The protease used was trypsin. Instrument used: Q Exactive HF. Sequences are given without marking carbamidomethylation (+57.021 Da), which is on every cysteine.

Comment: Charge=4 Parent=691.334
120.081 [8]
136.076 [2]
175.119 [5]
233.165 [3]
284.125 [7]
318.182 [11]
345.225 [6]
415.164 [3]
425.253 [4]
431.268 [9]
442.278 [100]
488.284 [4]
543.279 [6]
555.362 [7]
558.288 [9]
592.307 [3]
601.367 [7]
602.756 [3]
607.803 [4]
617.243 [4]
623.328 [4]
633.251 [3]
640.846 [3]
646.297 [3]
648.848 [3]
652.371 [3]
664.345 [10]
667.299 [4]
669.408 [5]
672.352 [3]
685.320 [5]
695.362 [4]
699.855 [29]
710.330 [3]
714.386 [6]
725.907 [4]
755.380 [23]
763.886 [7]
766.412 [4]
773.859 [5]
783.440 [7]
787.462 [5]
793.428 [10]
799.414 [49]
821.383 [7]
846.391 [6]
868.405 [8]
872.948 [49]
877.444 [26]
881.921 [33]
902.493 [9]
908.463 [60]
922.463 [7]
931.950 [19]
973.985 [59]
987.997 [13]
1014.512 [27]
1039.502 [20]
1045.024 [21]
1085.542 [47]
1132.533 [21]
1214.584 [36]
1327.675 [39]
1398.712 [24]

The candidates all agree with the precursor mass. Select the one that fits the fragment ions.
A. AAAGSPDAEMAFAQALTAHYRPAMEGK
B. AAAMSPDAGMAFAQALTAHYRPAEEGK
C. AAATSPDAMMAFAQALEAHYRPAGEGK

Option C.

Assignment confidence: 99%
What each peak is: 120.081 [imm. F], 136.076 [imm. Y], 284.125 [int. PDA], 415.164 [int. PDAM], 543.279 [y10++], 558.288 [y6], 607.803 [y11++], 617.243 [int. PDAMMA], 664.345 [y12++], 667.299 [b8-H2O], 685.320 [b8], 699.855 [y13++], 714.386 [y7], 755.380 [y14-NH3++], 763.886 [y14++], 799.414 [y15++], 872.948 [y16++], 877.444 [y8], 908.463 [y17++], 973.985 [y18++], 1014.512 [y9], 1039.502 [y19++], 1085.542 [y10], 1132.533 [y21++], 1214.584 [y11], 1327.675 [y12], 1398.712 [y13]